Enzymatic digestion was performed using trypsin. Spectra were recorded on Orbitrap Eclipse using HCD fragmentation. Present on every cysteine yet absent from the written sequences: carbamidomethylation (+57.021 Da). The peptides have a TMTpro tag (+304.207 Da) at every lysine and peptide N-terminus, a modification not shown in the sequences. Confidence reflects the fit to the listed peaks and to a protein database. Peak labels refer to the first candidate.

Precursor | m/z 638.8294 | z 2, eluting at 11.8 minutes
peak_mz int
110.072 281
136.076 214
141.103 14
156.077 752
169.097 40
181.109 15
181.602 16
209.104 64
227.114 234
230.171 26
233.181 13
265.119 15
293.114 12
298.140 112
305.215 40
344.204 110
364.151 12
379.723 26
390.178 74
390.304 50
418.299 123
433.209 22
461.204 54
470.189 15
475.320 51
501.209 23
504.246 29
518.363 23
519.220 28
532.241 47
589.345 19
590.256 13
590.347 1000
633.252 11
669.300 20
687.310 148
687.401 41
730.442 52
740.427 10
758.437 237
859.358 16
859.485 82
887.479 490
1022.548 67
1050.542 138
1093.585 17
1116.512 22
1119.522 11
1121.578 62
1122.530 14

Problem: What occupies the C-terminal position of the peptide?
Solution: Histidine, H.

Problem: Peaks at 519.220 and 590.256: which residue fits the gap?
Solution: A difference of 71.036 is observed; it matches alanine (A), residue mass 71.037.

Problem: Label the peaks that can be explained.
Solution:
156.077 → y1 +H
227.114 → y2 +A
390.178 → y3 +Y
519.220 → y4 +E
590.256 → y5 +A
687.310 → y6 +P
859.358 → y8 +GD
418.299 → b1 +L
475.320 → b2 +G
590.347 → b3 +D
687.401 → b4 +P
758.437 → b5 +A
887.479 → b6 +E
1050.542 → b7 +Y
1121.578 → b8 +A
209.104 → y2-H2O
501.209 → y4-H2O
669.300 → y6-H2O
740.427 → b5-H2O
390.304 → a1
730.442 → a5
859.485 → a6
1022.548 → a7
1093.585 → a8
141.103 → internal PA-CO
169.097 → internal PA
265.119 → internal EY-CO
293.114 → internal EY
298.140 → internal PAE
364.151 → internal AEY
461.204 → internal PAEY
532.241 → internal PAEYA
110.072 → imm H
136.076 → imm Y
305.215 → whole tag

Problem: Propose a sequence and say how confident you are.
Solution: LGDPAEYAH
Assignment confidence: 99%

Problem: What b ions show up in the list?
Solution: b1, b2, b3, b4, b5, b6, b7 and b8.

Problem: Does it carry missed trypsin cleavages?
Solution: No missed cleavages.

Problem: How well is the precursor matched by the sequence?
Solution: We calculate m/z 638.8283, so the error is +1.8 ppm.